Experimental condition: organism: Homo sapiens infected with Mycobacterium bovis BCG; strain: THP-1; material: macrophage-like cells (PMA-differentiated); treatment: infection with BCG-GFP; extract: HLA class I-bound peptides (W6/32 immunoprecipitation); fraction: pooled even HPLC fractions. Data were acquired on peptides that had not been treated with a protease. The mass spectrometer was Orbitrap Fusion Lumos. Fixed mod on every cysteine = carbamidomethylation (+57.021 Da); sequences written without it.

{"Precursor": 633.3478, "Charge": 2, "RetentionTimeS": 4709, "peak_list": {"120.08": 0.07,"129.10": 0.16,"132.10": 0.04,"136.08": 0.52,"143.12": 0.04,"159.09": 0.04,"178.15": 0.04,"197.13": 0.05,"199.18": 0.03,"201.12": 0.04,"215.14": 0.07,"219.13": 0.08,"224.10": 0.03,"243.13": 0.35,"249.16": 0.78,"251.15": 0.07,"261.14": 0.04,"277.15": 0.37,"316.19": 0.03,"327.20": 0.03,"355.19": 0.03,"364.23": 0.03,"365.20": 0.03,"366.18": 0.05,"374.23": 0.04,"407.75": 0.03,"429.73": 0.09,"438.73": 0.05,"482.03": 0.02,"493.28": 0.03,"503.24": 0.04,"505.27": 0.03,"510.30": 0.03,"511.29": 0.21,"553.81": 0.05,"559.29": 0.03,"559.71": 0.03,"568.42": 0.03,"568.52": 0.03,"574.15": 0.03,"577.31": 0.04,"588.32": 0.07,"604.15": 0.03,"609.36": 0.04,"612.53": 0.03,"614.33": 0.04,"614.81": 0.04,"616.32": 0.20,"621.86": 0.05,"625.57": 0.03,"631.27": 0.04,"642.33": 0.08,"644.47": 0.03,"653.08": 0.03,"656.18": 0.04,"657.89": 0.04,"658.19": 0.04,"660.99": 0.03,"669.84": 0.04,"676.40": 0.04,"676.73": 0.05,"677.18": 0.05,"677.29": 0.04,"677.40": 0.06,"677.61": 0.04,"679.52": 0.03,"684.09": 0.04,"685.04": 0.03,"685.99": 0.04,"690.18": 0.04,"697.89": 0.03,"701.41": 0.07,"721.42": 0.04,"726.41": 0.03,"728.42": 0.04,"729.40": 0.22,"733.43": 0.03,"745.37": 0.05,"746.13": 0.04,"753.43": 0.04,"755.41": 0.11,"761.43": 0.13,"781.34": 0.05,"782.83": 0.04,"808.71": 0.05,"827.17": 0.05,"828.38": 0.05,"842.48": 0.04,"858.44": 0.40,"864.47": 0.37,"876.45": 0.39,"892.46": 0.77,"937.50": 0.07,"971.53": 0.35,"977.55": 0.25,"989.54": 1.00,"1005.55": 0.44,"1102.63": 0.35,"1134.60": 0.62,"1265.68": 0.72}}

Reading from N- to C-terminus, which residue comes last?
Leucine or isoleucine, i.e. L/I.

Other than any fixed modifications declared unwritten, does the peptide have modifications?
No modification to report.

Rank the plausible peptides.
YLLDHLHLEL
Conf.: 0.99

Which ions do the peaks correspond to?
| m/z | ion |
|---|---|
| 132.10 | y(1) |
| 136.08 | imm Y |
| 243.13 | y(2)-H2O |
| 249.16 | a(2) |
| 251.15 | HL internal |
| 261.14 | y(2) |
| 277.15 | b(2) |
| 364.23 | LHL internal |
| 366.18 | LDH internal |
| 374.23 | y(3) |
| 429.73 | y(7)-H2O 2+ |
| 438.73 | y(7) 2+ |
| 493.28 | y(4)-H2O |
| 505.27 | b(4) |
| 511.29 | y(4) |
| 614.33 | a(5) |
| 642.33 | b(5) |
| 755.41 | b(6) |
| 761.43 | y(6) |
| 858.44 | y(7)-H2O |
| 864.47 | a(7) |
| 876.45 | y(7) |
| 892.46 | b(7) |
| 971.53 | y(8)-H2O |
| 977.55 | a(8) |
| 989.54 | y(8) |
| 1005.55 | b(8) |
| 1102.63 | y(9) |
| 1134.60 | b(9) |
| 1265.68 | parent |

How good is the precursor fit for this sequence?
Calculated m/z: 633.3481; error: -0.4 ppm.

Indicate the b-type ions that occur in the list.
b2, b4, b5, b6, b7, b8 and b9.